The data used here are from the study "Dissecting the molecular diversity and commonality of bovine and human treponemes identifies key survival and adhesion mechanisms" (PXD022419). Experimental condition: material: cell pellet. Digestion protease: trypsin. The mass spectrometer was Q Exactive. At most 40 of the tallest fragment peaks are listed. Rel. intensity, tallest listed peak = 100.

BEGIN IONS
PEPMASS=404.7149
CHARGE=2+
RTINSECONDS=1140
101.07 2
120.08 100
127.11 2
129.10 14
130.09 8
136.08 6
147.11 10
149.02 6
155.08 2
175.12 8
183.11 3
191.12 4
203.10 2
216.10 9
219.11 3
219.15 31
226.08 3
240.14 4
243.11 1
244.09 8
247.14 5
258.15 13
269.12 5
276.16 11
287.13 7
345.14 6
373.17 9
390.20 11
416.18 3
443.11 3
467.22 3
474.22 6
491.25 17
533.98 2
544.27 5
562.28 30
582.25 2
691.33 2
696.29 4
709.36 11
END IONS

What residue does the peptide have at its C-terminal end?
K, lysine.

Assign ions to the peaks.
147.11	y_1
276.16	y_2
390.20	y_3
491.25	y_4
562.28	y_5
709.36	y_6
247.14	b_2
129.10	y_1-H2O
130.09	y_1-NH3
258.15	y_2-H2O
373.17	y_3-NH3
474.22	y_4-NH3
544.27	y_5-H2O
691.33	y_6-H2O
219.15	a_2
191.12	FA-CO internal
216.10	TN internal
219.11	FA internal
226.08	NE-H2O internal
244.09	NE internal
269.12	ATN-H2O internal
287.13	ATN internal
345.14	TNE internal
416.18	ATNE internal
120.08	immonium F

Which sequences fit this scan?
VFATNEK
Est. probability: 0.99

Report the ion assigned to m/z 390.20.
The ion observed at m/z 390.20 is y_3. It represents the last 3 residues (NEK), charge 1+.